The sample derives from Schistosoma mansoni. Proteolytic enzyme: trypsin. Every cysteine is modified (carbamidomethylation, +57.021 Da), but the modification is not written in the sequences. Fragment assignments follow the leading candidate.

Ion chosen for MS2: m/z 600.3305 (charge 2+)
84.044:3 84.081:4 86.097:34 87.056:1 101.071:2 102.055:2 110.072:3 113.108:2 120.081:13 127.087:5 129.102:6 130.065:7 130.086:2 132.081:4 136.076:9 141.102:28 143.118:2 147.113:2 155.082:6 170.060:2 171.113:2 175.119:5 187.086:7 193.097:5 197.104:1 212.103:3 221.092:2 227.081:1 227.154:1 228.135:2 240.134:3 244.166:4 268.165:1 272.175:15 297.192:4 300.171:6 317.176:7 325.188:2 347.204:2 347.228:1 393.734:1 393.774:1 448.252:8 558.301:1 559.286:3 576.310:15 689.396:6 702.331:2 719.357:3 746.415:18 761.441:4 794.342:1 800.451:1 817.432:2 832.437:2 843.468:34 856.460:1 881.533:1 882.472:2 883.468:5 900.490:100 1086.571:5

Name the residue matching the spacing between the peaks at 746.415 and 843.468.
The separation is 97.053, consistent with proline (P) at residue mass 97.053.

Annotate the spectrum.
immonium Q-NH3 at 84.044; immonium L/I at 86.097; immonium Q at 101.071; internal GP-CO at 127.087; internal GL-CO at 143.118; internal GP at 155.082; internal GL at 171.113; y1 at 175.119; internal GPG at 212.103; internal PGL at 268.165; a2 at 272.175; b2 at 300.171; internal GPGL at 325.188; y3 at 347.204; y4 at 448.252; y5-H2O at 558.301; y5-NH3 at 559.286; y5 at 576.310; y6 at 689.396; y7 at 746.415; y8 at 843.468; y9-H2O at 882.472; y9-NH3 at 883.468; y9 at 900.490; y10 at 1086.571

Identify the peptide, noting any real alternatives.
LWGPGLQTATR
Estimated probability: 99%

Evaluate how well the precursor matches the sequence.
The computed m/z is 600.3302; the error is therefore +0.5 ppm.